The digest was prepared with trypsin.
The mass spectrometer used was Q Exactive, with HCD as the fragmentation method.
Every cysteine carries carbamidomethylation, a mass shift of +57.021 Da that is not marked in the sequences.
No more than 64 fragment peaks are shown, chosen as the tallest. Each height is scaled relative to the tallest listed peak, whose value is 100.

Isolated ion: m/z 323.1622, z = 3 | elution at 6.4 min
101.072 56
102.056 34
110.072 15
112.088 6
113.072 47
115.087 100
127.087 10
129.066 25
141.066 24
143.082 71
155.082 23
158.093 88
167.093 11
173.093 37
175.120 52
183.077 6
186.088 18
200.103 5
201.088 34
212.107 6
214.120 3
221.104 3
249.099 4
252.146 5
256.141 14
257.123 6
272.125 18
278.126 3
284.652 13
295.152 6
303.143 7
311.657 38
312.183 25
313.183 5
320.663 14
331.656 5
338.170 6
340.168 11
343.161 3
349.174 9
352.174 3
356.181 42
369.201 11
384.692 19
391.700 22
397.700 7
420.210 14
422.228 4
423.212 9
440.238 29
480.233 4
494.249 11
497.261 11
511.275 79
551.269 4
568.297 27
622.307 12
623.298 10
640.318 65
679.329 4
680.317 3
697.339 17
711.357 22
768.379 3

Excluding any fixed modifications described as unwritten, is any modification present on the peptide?
No, none to report.

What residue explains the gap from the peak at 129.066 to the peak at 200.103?
With a residue mass of 71.037, alanine (A) matches the gap of 71.037.

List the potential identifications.
GAAQEQHAR (confidence 90%); else GAAQEQAHR (confidence 5%)
These differ by one swap of neighbours.

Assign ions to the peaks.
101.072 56 a2
102.056 34 imm E
110.072 15 imm H
112.088 6 imm R-NH3
113.072 47 none
115.087 100 AA-CO internal
127.087 10 none
129.066 25 b2
141.066 24 none
143.082 71 AA internal
155.082 23 none
158.093 88 y1-NH3
167.093 11 none
173.093 37 none
175.120 52 y1
183.077 6 none
186.088 18 none
200.103 5 b3
201.088 34 none
212.107 6 none
214.120 3 none
221.104 3 none
249.099 4 none
252.146 5 none
256.141 14 y4 2+
257.123 6 none
272.125 18 none
278.126 3 none
284.652 13 none
295.152 6 none
303.143 7 none
311.657 38 y5-H2O 2+
312.183 25 none
313.183 5 none
320.663 14 y5 2+
331.656 5 none
338.170 6 none
340.168 11 none
343.161 3 none
349.174 9 none
352.174 3 none
356.181 42 none
369.201 11 none
384.692 19 y6 2+
391.700 22 none
397.700 7 none
420.210 14 y7 2+
422.228 4 none
423.212 9 none
440.238 29 none
480.233 4 none
494.249 11 y4-NH3
497.261 11 none
511.275 79 y4
551.269 4 none
568.297 27 none
622.307 12 y5-H2O
623.298 10 none
640.318 65 y5
679.329 4 none
680.317 3 none
697.339 17 none
711.357 22 none
768.379 3 y6

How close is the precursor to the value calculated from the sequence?
The error is +1.7 ppm relative to the theoretical m/z of 323.1617.

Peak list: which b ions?
b2 and b3.